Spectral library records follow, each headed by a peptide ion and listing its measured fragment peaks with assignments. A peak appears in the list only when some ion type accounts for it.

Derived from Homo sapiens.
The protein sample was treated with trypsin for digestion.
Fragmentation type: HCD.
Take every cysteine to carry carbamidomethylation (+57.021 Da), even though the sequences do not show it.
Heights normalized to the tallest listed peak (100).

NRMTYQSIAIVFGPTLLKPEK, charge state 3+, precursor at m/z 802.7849
mass=120.08;height=16 (imm F)
mass=129.10;height=12 (y1-H2O)
mass=312.19;height=12 (internal PTL)
mass=373.21;height=51 (y3)
mass=432.20;height=23 (b7-H2O++)
mass=441.20;height=11 (b7++)
mass=463.29;height=24 (y8++)
mass=488.74;height=35 (b8-H2O++)
mass=491.80;height=24 (y9++)
mass=497.75;height=29 (b8++)
mass=501.31;height=30 (y4)
mass=524.26;height=13 (b9-H2O++)
mass=524.76;height=15 (b9-NH3++)
mass=533.27;height=87 (b9++)
mass=553.38;height=11 (internal PTLLK)
mass=565.34;height=30 (y10++)
mass=589.81;height=23 (b10++)
mass=614.88;height=12 (y11++)
mass=615.38;height=13 (y11++ M+1)
mass=639.34;height=7 (b11++)
mass=794.37;height=22 (b6)
mass=863.39;height=26 (b7-H2O)
mass=881.40;height=38 (b7)
mass=925.58;height=55 (y8)
mass=982.60;height=89 (y9)
mass=994.49;height=22 (b8)
mass=1065.53;height=100 (b9)
mass=1129.67;height=91 (y10)
mass=1150.61;height=10 (a10)
mass=1178.61;height=47 (b10)
mass=1228.75;height=36 (y11)
mass=1277.67;height=20 (b11)
mass=1341.82;height=10 (y12)
mass=1412.87;height=13 (y13)
Match confidence: secure, 99%

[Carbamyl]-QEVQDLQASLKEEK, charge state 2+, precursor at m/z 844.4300
mass=129.10;height=79 (y1-H2O)
mass=130.09;height=25 (y1-NH3)
mass=144.08;height=18 (a1)
mass=147.11;height=27 (y1)
mass=172.07;height=100 (b1)
mass=228.13;height=10 (internal VQ)
mass=244.09;height=11 (internal QD)
mass=258.15;height=12 (y2-H2O)
mass=284.09;height=28 (b2-NH3)
mass=301.11;height=78 (b2)
mass=357.17;height=10 (internal EVQ)
mass=372.19;height=9 (a3)
mass=383.16;height=24 (b3-NH3)
mass=387.19;height=22 (y3-H2O)
mass=400.18;height=11 (b3)
mass=533.29;height=26 (y4)
mass=733.41;height=25 (y6)
mass=804.45;height=37 (y7)
mass=915.48;height=9 (y8-NH3)
mass=1045.59;height=22 (y9)
mass=1160.62;height=26 (y10)
mass=1271.65;height=22 (y11-NH3)
mass=1288.67;height=30 (y11)
mass=1387.74;height=11 (y12)
Match confidence: secure, 99%

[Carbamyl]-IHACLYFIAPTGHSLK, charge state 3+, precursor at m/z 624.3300
mass=294.16;height=5 (b2)
mass=347.23;height=5 (y3)
mass=365.19;height=6 (b3)
mass=370.21;height=27 (y7++)
mass=405.73;height=5 (y8++)
mass=525.22;height=12 (b4)
mass=541.31;height=6 (y5)
mass=638.31;height=38 (b5)
mass=642.36;height=12 (y6)
mass=721.40;height=5 (y7-H2O)
mass=739.41;height=100 (y7)
mass=801.37;height=69 (b6)
mass=810.45;height=42 (y8)
mass=920.44;height=12 (a7)
mass=923.52;height=12 (y9)
mass=948.44;height=65 (b7)
mass=1061.52;height=7 (b8)
Match confidence: secure, 99%

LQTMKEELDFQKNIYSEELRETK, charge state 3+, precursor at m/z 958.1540
mass=120.08;height=15 (imm F)
mass=129.10;height=74 (y1-H2O)
mass=136.08;height=75 (imm Y)
mass=147.11;height=20 (y1)
mass=225.12;height=20 (b2-NH3)
mass=242.15;height=66 (b2)
mass=325.19;height=24 (b3-H2O)
mass=343.20;height=36 (b3)
mass=646.39;height=20 (y5)
mass=731.37;height=15 (b6)
mass=755.40;height=15 (y12++)
mass=775.43;height=17 (y6)
mass=803.40;height=14 (b13++)
mass=904.47;height=19 (y7)
mass=991.50;height=57 (y8)
mass=1088.53;height=19 (b9)
mass=1136.56;height=34 (y9-H2O)
mass=1154.57;height=100 (y9)
mass=1267.65;height=48 (y10)
mass=1316.15;height=26 (y21++)
mass=1363.66;height=15 (b11)
mass=1364.65;height=19 (y11-NH3)
mass=1381.69;height=79 (y11)
mass=1509.78;height=25 (y12)
Match confidence: secure, 99%

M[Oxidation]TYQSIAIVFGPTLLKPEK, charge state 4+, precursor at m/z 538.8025
mass=120.08;height=30 (imm F)
mass=129.10;height=17 (y1-H2O)
mass=147.11;height=11 (y1)
mass=157.13;height=24 (internal IA-CO)
mass=185.13;height=24 (internal IA)
mass=185.17;height=27 (internal IV-CO)
mass=213.16;height=17 (internal IV)
mass=249.09;height=12 (b2)
mass=284.20;height=12 (internal AIV)
mass=373.21;height=39 (y3)
mass=412.16;height=13 (b3)
mass=463.29;height=49 (y8++)
mass=483.30;height=12 (y4-H2O)
mass=491.80;height=69 (y9++)
mass=501.31;height=16 (y4)
mass=565.34;height=100 (y10++)
mass=609.24;height=31 (b5-H2O)
mass=614.39;height=18 (y5)
mass=614.87;height=38 (y11++)
mass=615.38;height=41 (y11++ M+1)
mass=627.25;height=29 (b5)
mass=706.94;height=18 (y13++)
mass=722.32;height=10 (b6-H2O)
mass=727.48;height=19 (y6)
mass=793.36;height=10 (b7-H2O)
mass=811.37;height=19 (b7)
mass=828.53;height=16 (y7)
mass=925.58;height=20 (y8)
mass=982.60;height=34 (y9)
mass=1129.67;height=25 (y10)
Match confidence: secure, 99%